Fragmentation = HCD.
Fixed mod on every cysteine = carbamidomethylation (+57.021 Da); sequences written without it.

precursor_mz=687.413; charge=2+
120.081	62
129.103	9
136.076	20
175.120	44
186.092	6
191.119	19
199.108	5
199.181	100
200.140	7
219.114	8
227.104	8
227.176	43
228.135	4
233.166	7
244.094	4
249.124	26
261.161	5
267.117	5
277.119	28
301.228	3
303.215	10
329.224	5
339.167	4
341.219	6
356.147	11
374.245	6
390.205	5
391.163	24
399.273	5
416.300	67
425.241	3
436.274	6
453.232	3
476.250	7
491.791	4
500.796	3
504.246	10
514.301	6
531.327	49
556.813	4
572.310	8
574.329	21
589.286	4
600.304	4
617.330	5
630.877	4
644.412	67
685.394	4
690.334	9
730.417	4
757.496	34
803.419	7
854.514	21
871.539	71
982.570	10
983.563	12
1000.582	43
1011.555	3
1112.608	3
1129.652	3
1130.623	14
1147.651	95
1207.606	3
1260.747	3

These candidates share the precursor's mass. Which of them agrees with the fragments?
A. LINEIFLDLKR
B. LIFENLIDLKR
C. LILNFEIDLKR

Select B (LIFENLIDLKR). Matched fragment ions of the b and y series: 12 for A, 18 for B and 11 for C.

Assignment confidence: very strong, 99%
Peak annotations: 199.181 (a2); 1147.651 (y9); 871.539 (y7); 416.300 (y3); 644.412 (y5); 120.081 (immonium F); 531.327 (y4); 175.120 (y1); 227.176 (b2); 1000.582 (y8); 757.496 (y6); 277.119 (internal FE); 249.124 (internal FE-CO); 391.163 (internal FEN); 854.514 (y7-NH3); 574.329 (y9++); 1130.623 (y9-NH3); 983.563 (y8-NH3); 982.570 (y8-H2O); 504.246 (internal IFEN); 303.215 (y2); 233.166 (internal IF-CO); 200.140 (internal NL-CO); 436.274 (y7++); 374.245 (b3); 341.219 (internal NLI); 514.301 (y4-NH3); 617.330 (b5); 261.161 (internal IF); 399.273 (y3-NH3); 390.205 (internal IFE); 228.135 (internal NL); 600.304 (b5-NH3); 730.417 (b6); 630.877 (y10++); 491.791 (y8-H2O++); 244.094 (internal EN); 500.796 (y8++); 1260.747 (y10)